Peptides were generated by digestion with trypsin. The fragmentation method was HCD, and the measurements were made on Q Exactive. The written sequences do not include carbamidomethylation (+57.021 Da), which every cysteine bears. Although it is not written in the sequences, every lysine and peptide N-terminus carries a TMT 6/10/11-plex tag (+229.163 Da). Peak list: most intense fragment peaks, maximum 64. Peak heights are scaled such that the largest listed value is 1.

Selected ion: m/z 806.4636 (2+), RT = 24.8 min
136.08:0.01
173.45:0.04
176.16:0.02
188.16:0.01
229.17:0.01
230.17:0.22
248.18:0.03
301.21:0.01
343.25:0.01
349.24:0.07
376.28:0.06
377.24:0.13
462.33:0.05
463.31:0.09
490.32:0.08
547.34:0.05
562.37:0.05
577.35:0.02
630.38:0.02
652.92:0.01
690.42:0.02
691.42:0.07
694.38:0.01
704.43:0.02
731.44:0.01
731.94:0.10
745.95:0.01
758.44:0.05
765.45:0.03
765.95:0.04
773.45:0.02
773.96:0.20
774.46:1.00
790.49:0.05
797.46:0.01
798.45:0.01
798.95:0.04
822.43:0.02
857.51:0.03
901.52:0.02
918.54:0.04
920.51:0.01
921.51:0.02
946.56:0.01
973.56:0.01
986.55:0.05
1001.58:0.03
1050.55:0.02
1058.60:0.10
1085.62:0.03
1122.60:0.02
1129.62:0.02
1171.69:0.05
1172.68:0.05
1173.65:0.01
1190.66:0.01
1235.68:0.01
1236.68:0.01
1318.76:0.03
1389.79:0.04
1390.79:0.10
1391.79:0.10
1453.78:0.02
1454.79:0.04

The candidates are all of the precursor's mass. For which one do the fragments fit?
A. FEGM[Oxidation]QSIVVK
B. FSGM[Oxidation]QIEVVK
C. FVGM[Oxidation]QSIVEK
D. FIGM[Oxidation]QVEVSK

Pick D, FIGM[Oxidation]QVEVSK. In terms of matched b and y ions, the counts are 3 for A, 3 for B, 3 for C and 15 for D.

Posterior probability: 99%
Peak identities:
- y1, 376.28
- y2, 463.31
- y3, 562.37
- y4, 691.42
- y5, 790.49
- y6, 918.54
- y8, 1122.60
- y9, 1235.68
- b1, 377.24
- b2, 490.32
- b3, 547.34
- b4, 694.38
- b5, 822.43
- b6, 921.51
- b7, 1050.55
- y5-NH3, 773.45
- y6-NH3, 901.52
- y7-CH4SO, 1001.58
- y8-CH4SO, 1058.60
- y9-CH4SO, 1171.69
- b4-CH4SO, 630.38
- b5-CH4SO, 758.44
- b6-CH4SO, 857.51
- b7-CH4SO, 986.55
- b8-CH4SO, 1085.62
- a1, 349.24
- a2, 462.33
- precursor-CH4SO^2, 774.46
- precursor-H2O^2, 797.46
- intact tag, 230.17
- y9 iso1, 1236.68